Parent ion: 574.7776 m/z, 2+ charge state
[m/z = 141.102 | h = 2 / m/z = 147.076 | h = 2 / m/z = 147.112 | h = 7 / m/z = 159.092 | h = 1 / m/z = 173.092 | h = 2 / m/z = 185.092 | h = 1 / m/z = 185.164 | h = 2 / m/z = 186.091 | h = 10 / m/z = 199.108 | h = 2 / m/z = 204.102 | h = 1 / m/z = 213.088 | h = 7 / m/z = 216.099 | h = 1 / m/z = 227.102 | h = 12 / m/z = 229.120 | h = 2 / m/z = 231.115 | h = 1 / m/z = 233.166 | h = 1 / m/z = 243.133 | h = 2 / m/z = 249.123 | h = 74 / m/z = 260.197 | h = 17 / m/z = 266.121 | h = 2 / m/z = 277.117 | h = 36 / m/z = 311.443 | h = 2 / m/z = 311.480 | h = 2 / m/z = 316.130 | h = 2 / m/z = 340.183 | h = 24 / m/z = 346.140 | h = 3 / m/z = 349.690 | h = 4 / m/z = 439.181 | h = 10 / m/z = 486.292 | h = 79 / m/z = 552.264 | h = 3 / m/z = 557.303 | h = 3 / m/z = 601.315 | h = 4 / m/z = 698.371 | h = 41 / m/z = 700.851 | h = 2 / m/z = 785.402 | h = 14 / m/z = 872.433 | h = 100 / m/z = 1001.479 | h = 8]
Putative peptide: FESSPDPELK - 99%
Molecular formula: C51H77N11O19; Monoisotopic mass: 1147.5397 Da; Precursor mass error: +0.8 ppm; Intensity explained: 92%; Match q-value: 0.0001; Peptide ends: one end was not made by the enzyme
Fragment ions: 147.112: y1, 185.092: internal SP, 199.108: internal PE-CO, 213.088: internal PD, 227.102: internal PE, 243.133: internal EL, 249.123: a2, 260.197: y2, 277.117: b2, 340.183: internal PEL, 346.140: b3-H2O, 349.690: y6++, 439.181: internal PDPE, 486.292: y4, 552.264: internal PDPEL, 601.315: y5, 698.371: y6, 785.402: y7, 872.433: y8, 1001.479: y9

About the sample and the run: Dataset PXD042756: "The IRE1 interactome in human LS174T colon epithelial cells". Sample organism: Homo sapiens. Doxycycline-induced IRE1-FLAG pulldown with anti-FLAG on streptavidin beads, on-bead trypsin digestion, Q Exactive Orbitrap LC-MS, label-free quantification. Sample details: strain: LS174T; material: colon epithelial cell line. The proteins had been digested by trypsin. The peptides were measured on Q Exactive. Multiply charged fragments may be listed at their singly charged m/z, since the data were charge-deconvoluted.